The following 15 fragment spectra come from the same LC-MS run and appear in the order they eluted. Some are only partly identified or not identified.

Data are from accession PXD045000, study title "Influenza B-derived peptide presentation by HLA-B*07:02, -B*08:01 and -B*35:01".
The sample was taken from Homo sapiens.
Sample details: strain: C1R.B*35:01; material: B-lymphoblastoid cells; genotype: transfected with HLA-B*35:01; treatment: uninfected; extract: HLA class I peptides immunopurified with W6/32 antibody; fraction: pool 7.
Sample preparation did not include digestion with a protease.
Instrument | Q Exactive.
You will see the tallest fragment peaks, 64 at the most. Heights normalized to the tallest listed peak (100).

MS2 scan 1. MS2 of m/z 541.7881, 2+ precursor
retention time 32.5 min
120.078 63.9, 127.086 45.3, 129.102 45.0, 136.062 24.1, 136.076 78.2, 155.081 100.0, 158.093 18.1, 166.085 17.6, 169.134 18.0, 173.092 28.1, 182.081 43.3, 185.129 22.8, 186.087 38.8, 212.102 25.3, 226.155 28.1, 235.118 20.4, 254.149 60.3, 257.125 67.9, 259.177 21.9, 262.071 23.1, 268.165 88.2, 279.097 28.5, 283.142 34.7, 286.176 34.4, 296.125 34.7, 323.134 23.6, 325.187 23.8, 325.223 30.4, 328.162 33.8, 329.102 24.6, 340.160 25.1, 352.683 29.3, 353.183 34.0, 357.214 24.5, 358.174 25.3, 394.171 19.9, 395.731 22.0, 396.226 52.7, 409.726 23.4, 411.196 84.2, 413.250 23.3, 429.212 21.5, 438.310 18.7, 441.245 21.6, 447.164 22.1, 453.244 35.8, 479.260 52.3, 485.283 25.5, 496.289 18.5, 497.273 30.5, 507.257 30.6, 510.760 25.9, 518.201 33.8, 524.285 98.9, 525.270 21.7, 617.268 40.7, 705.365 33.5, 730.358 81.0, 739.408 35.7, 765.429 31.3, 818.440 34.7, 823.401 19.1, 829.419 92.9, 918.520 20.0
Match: GPVVLVAHSM[Oxidation]G
Posterior probability: 98%
Bonds covered: 6 of 10
Interpreted peaks: 447.164 y4; 518.201 y5; 617.268 y6; 730.358 y7; 829.419 y8; 155.081 b2; 254.149 b3; 127.086 a2; 226.155 a3

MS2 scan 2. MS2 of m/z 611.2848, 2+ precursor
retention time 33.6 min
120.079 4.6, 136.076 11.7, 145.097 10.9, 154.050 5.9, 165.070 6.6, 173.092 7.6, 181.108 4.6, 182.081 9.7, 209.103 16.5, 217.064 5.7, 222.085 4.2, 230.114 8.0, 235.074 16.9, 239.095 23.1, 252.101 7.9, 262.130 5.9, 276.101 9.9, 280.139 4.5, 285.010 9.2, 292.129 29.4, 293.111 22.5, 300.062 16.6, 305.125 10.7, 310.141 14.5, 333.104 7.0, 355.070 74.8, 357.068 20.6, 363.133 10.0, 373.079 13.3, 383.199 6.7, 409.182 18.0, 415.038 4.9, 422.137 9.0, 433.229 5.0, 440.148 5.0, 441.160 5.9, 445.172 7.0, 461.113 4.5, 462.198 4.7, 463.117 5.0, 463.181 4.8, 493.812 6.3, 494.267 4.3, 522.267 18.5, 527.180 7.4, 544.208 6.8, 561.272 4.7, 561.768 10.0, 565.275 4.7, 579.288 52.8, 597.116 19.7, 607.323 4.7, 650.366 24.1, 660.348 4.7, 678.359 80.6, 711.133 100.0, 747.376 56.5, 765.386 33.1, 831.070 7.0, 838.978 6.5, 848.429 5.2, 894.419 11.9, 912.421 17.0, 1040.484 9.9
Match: none found

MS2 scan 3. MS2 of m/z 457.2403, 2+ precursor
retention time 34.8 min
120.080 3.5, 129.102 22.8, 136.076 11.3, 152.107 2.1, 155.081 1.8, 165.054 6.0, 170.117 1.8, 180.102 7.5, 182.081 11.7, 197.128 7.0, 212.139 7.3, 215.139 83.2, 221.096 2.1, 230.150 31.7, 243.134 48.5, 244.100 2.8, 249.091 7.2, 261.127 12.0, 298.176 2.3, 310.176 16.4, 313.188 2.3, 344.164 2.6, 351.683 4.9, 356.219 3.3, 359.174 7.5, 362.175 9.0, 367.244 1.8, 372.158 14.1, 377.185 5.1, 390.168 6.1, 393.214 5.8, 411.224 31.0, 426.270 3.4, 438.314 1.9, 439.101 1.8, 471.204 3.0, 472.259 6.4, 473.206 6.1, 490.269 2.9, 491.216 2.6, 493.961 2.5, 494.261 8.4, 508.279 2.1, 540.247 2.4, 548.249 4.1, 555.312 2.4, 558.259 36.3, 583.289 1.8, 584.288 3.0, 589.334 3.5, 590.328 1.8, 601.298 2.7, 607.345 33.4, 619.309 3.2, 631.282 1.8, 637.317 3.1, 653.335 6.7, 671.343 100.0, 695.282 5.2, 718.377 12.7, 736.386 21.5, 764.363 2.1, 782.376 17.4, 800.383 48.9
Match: unknown

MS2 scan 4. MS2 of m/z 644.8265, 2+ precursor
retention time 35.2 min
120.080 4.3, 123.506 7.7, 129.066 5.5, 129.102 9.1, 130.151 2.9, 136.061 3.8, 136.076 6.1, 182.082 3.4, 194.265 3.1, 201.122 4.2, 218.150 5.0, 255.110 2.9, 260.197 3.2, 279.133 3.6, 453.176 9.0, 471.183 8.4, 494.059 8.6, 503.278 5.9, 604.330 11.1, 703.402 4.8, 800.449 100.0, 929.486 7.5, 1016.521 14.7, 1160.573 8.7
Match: none found

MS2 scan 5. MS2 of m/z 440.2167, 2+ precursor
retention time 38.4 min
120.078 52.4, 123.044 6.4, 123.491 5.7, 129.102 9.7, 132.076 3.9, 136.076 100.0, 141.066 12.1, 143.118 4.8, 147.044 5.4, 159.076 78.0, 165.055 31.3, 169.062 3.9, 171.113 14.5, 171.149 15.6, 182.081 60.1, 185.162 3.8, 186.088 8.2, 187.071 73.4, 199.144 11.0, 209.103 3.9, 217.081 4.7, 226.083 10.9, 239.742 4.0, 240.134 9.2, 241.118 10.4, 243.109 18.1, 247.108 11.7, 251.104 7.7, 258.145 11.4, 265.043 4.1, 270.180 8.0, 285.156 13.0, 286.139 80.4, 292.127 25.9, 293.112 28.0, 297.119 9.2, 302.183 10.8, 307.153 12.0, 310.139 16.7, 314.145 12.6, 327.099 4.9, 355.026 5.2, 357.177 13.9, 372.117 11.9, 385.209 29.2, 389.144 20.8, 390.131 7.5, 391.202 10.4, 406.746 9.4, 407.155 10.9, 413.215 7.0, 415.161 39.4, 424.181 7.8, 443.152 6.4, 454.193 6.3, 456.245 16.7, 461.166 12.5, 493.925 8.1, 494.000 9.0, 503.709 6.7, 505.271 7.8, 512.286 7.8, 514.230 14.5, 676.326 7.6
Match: DAVVANQY
Posterior probability: 95%
Bonds covered: 6 of 7
Interpreted peaks: 182.081 y1; 310.139 y2; 424.181 y3; 187.071 b2; 286.139 b3; 385.209 b4; 456.245 b5; 292.127 y2-H2O; 293.112 y2-NH3; 407.155 y3-NH3; 676.326 y6-NH3; 169.062 b2-H2O; 159.076 a2; 258.145 a3; 143.118 int(AV-CO); 171.113 int(AV); 171.149 int(VV-CO); 186.088 int(AN); 199.144 int(VV); 243.109 int(NQ); 270.180 int(AVV); 285.156 int(VAN); 314.145 int(ANQ); 413.215 int(VANQ); 136.076 immonium Y

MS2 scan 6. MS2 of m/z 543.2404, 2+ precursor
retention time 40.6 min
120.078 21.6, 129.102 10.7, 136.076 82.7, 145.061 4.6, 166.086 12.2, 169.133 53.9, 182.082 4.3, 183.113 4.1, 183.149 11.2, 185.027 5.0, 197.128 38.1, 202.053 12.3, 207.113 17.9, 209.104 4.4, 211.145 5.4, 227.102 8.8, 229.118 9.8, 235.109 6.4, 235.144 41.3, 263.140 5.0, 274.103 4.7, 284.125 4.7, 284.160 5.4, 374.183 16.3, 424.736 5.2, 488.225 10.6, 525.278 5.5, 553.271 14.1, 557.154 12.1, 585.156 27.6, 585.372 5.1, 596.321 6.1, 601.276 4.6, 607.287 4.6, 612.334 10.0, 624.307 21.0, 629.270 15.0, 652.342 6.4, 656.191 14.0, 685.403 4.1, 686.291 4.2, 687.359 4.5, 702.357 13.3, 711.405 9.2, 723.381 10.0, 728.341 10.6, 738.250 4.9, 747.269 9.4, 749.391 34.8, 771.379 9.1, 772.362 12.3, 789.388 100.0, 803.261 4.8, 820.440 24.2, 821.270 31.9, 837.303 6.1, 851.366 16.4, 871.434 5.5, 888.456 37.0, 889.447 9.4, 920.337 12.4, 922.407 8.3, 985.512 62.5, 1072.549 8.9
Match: YAFSHQEGF
Posterior probability: 35%
Competing matches: another sequence or form (65%)
Interpreted peaks: 166.086 y1; 851.366 y7; 922.407 y8; 235.109 b2; 686.291 y6-H2O; 207.113 a2; 136.076 immonium Y
Likely co-fragmented peptide: VPVSTINHAF (2+, m/z 542.80): 197.128 b2; 374.183 y3; 488.225 y4; 702.357 y6; 711.405 b7; 789.388 y7; 888.456 y8; 985.512 y9

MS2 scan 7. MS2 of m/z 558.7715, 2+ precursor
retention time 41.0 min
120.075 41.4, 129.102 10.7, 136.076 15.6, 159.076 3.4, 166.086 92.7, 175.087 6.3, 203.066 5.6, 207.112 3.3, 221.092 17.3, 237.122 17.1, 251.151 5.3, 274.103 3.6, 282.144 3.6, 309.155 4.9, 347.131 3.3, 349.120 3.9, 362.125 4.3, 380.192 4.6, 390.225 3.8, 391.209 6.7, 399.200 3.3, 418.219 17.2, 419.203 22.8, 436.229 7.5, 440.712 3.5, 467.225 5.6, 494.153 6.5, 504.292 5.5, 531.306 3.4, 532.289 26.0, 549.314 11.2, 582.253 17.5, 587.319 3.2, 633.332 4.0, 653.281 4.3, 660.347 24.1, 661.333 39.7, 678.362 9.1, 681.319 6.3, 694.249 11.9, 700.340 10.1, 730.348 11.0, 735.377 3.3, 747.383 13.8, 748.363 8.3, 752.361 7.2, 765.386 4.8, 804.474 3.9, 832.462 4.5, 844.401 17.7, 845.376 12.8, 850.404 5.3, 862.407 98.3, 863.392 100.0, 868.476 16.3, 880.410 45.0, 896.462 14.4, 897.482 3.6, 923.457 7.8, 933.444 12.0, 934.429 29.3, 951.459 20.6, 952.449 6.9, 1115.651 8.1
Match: QAVHLESDAF
Posterior probability: 98%
Bonds covered: 6 of 9
Interpreted peaks: 166.086 y1; 237.122 y2; 681.319 y6; 436.229 b4; 549.314 b5; 678.362 b6; 765.386 b7; 880.410 b8; 440.712 b8^2+; 951.459 b9; 282.144 b3-NH3; 418.219 b4-H2O; 419.203 b4-NH3; 531.306 b5-H2O; 532.289 b5-NH3; 660.347 b6-H2O; 661.333 b6-NH3; 747.383 b7-H2O; 748.363 b7-NH3; 862.407 b8-H2O; 863.392 b8-NH3; 933.444 b9-H2O; 934.429 b9-NH3; 467.225 b9-H2O^2+; 923.457 a9; 203.066 int(SD); 251.151 int(HL); 274.103 int(SDA); 380.192 int(HLE)

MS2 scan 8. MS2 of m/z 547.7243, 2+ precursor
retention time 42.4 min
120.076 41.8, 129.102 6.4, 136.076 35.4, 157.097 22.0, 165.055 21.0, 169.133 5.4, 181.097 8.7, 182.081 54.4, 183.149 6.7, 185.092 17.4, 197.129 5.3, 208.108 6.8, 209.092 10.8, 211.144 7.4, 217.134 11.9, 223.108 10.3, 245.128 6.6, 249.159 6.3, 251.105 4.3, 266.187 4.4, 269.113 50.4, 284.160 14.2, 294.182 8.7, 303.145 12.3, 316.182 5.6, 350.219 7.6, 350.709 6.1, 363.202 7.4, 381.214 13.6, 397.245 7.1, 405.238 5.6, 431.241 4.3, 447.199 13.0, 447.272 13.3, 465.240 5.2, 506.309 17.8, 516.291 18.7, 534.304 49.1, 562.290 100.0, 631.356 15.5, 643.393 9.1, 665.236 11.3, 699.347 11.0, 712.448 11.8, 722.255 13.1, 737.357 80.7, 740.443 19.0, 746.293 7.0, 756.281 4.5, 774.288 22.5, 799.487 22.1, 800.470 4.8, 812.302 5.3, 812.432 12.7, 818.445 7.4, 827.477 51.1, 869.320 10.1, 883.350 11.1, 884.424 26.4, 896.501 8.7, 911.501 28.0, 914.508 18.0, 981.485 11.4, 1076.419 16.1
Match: not identified
Seems to contain ions of: SPVIHPPVSY (2+, m/z 548.30): 182.081 y1; 185.092 b2; 269.113 y2; 284.160 b3; 397.245 b4; 534.304 b5; 562.290 y5; 631.356 b6; 699.347 y6; 812.432 y7; 827.477 b8; 911.501 y8; 914.508 b9

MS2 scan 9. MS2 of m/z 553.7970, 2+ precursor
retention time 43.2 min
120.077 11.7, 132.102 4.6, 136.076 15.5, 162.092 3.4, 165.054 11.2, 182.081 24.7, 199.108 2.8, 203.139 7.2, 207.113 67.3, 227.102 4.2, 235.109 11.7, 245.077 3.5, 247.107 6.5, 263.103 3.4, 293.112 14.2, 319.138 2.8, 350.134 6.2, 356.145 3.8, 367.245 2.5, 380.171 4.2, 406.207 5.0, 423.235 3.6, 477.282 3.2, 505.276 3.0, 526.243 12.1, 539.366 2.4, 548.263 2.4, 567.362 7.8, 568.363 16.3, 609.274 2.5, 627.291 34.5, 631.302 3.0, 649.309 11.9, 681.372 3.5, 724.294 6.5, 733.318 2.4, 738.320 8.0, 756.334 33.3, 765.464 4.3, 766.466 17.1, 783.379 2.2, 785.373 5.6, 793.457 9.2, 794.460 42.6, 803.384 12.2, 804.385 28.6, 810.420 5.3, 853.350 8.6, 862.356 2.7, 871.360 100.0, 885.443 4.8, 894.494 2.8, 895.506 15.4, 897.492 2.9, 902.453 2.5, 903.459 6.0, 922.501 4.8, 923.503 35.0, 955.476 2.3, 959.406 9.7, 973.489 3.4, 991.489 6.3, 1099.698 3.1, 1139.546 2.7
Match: unknown
Seems to contain ions of: SFDETCTRF (2+, m/z 553.24): 235.109 b2; 350.134 b3; 423.235 y3; 526.243 y4; 627.291 y5; 756.334 y6; 871.360 y7

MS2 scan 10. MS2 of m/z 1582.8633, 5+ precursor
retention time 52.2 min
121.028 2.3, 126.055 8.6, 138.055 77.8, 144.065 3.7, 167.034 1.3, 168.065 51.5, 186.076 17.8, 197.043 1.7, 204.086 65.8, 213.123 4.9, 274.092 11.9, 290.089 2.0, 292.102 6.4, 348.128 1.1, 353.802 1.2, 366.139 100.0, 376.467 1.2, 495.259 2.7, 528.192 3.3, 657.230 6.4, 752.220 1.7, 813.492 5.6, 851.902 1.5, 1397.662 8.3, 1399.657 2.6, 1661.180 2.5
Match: unidentified

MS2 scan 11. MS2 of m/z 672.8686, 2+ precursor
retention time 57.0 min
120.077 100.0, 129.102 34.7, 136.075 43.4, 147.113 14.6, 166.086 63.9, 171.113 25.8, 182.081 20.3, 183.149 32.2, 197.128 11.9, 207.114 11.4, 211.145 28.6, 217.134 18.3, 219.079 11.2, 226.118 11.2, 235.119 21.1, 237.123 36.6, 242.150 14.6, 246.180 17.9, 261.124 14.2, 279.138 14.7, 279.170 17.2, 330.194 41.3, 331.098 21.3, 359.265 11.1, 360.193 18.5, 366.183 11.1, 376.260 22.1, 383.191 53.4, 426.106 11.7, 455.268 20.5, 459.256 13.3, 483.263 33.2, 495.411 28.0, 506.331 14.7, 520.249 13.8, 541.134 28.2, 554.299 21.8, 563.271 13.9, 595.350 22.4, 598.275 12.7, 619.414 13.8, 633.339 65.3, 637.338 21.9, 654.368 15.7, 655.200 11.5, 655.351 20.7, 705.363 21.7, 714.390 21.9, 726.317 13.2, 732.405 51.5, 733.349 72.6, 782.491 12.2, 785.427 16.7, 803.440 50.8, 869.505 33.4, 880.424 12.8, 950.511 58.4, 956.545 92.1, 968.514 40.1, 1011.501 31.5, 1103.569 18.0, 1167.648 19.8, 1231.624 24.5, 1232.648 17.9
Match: IGAM[Oxidation]SSYLFIVK
Posterior probability: 99%
Bonds covered: 11 of 11
Interpreted peaks: 147.113 y1; 246.180 y2; 359.265 y3; 506.331 y4; 619.414 y5; 782.491 y6; 869.505 y7; 956.545 y8; 1103.569 y9; 1231.624 y11; 171.113 b2; 242.150 b3; 726.317 b7; 129.102 y1-H2O; 136.075 immonium Y

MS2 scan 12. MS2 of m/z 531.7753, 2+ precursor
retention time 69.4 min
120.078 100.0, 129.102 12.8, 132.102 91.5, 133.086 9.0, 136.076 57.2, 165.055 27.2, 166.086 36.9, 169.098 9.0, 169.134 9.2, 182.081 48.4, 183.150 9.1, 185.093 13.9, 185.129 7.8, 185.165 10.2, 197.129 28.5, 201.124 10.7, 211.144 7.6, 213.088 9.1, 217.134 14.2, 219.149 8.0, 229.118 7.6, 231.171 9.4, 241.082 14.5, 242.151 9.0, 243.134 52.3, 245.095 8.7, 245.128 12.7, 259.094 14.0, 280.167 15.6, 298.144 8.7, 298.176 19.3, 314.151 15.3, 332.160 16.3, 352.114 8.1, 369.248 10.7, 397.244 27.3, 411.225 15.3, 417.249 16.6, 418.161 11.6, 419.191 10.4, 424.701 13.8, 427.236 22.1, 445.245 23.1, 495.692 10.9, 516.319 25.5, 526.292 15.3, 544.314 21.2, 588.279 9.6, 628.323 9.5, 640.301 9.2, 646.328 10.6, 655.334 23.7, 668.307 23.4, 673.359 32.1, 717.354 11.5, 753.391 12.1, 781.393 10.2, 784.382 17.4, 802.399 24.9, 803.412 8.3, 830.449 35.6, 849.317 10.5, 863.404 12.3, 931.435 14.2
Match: FPSIVEEEL
Posterior probability: 98%
Bonds covered: 7 of 8
Interpreted peaks: 132.102 y1; 245.128 b2; 332.160 b3; 445.245 b4; 544.314 b5; 673.359 b6; 802.399 b7; 931.435 b8; 243.134 y2-H2O; 314.151 b3-H2O; 427.236 b4-H2O; 784.382 b7-H2O; 217.134 a2; 417.249 a4; 516.319 a5; 280.167 int(PSI-H2O); 298.176 int(PSI); 397.244 int(PSIV); 655.334 int(PSIVEE)

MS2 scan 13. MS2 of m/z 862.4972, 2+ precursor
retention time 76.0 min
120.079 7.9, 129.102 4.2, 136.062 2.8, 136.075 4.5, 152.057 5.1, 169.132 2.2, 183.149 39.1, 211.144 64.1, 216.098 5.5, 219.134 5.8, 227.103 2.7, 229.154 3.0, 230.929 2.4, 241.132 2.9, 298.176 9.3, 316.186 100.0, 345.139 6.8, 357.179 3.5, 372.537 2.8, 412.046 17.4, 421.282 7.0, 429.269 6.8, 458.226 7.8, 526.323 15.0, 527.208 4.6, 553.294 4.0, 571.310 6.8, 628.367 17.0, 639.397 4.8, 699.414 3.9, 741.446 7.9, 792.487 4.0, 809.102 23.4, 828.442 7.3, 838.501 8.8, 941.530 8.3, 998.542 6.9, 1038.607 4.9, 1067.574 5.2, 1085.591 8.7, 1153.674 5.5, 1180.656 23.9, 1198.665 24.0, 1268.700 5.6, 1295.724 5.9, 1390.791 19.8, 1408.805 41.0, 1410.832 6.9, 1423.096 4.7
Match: TNELLKELGSLPLPLS
Posterior probability: 99%
Bonds covered: 13 of 15
Interpreted peaks: 219.134 y2; 316.186 y3; 429.269 y4; 526.323 y5; 639.397 y6; 1153.674 y11; 216.098 b2; 345.139 b3; 458.226 b4; 571.310 b5; 699.414 b6; 828.442 b7; 941.530 b8; 998.542 b9; 1085.591 b10; 1198.665 b11; 1295.724 b12; 1408.805 b13; 298.176 y3-H2O; 553.294 b5-H2O; 1067.574 b10-H2O; 1180.656 b11-H2O; 1390.791 b13-H2O; 183.149 int(LP-CO); 211.144 int(LP); 357.179 int(NEL); 421.282 int(LPLP)

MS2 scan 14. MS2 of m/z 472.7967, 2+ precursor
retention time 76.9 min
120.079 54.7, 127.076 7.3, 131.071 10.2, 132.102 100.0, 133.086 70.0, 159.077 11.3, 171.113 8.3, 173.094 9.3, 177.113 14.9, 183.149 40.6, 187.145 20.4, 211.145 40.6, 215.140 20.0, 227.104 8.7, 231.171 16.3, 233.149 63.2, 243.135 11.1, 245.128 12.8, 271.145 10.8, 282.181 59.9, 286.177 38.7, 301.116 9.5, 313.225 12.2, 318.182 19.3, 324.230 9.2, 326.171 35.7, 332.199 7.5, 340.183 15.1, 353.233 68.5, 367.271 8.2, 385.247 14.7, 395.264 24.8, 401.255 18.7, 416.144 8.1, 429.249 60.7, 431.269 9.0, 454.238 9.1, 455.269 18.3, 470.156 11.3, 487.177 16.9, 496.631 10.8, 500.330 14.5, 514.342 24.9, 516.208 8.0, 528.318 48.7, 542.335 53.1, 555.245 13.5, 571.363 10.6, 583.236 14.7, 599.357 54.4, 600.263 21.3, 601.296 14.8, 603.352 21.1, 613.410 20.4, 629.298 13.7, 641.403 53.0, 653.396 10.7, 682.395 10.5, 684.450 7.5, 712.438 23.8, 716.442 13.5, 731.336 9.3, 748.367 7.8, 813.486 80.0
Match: LPLAFVATL
Posterior probability: 98%
Bonds covered: 7 of 8
Interpreted peaks: 132.102 y1; 233.149 y2; 211.145 b2; 324.230 b3; 395.264 b4; 542.335 b5; 641.403 b6; 712.438 b7; 813.486 b8; 215.140 y2-H2O; 286.177 y3-H2O; 385.247 y4-H2O; 603.352 y6-H2O; 716.442 y7-H2O; 183.149 a2; 367.271 a4; 514.342 a5; 613.410 a6; 684.450 a7; 171.113 int(VA); 173.094 int(AT); 282.181 int(PLA); 318.182 int(AFV); 332.199 int(LAF); 429.249 int(PLAF); 528.318 int(PLAFV); 599.357 int(PLAFVA); 120.079 immonium F

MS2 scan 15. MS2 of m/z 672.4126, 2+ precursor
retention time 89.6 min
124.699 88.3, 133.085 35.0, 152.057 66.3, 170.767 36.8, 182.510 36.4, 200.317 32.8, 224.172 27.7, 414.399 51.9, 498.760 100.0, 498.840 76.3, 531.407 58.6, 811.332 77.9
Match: no peptide assigned